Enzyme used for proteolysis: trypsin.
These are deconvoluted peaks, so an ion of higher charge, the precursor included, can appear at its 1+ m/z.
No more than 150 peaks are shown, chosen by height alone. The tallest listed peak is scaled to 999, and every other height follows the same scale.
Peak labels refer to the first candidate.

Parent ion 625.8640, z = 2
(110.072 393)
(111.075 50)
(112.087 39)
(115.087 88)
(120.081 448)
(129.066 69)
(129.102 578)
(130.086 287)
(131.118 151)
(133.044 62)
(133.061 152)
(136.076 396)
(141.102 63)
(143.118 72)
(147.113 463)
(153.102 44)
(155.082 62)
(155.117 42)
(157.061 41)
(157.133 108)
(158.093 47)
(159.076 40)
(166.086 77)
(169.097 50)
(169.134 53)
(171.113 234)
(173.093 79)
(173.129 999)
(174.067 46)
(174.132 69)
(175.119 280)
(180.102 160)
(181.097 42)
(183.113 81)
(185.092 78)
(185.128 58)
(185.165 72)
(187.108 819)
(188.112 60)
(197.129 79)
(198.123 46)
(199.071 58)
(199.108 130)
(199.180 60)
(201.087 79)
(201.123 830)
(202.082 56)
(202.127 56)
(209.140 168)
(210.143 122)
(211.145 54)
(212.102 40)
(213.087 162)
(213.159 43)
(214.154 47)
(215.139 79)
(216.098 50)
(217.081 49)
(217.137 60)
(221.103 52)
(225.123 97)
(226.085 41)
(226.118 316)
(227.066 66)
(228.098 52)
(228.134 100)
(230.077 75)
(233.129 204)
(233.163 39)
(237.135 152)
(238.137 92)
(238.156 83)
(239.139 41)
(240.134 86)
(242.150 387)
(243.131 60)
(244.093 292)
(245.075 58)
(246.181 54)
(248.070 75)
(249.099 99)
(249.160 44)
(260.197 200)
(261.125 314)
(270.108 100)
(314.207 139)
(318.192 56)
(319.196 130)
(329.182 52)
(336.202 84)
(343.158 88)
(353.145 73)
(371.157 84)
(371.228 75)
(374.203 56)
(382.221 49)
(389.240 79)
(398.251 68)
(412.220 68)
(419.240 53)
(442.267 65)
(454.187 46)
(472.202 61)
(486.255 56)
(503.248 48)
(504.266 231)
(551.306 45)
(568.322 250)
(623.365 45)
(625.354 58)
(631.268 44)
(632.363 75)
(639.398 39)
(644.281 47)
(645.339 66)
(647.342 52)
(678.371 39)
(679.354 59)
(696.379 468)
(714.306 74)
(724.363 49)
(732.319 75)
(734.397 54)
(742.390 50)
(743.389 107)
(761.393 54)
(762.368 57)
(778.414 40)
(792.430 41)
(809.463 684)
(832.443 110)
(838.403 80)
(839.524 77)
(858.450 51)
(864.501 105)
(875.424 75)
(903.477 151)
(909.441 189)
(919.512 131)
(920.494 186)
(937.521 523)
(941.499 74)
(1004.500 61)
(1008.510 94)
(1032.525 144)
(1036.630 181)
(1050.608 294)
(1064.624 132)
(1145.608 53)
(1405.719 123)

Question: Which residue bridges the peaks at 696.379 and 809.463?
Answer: Delta = 113.084; match: leucine or isoleucine (L/I) (residue mass 113.084).

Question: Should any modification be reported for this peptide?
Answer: Modifications to report: none.

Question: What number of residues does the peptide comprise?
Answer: It has 11 residues.

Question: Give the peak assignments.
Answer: 187.11 y2, 412.22 y4, 568.32 y5, 696.38 y6, 809.46 y7, 937.52 y8, 1050.61 y9, 201.12 b2, 314.21 b3, 442.27 b4, 1064.62 b9, 169.10 y2-H2O, 679.35 y6-NH3, 792.43 y7-NH3, 920.49 y8-NH3, 183.11 b2-H2O, 173.13 a2, 1036.63 a9, 382.22 QRP internal, 398.25 LQR internal, 112.09 imm R-NH3, 174.13 a2 isotope, 188.11 y2 isotope, 202.13 b2 isotope

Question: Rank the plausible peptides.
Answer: SLLQLQRPQPA [firm, 99%]

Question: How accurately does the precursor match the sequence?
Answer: The error is -0.7 ppm, given a calculated m/z of 625.8644.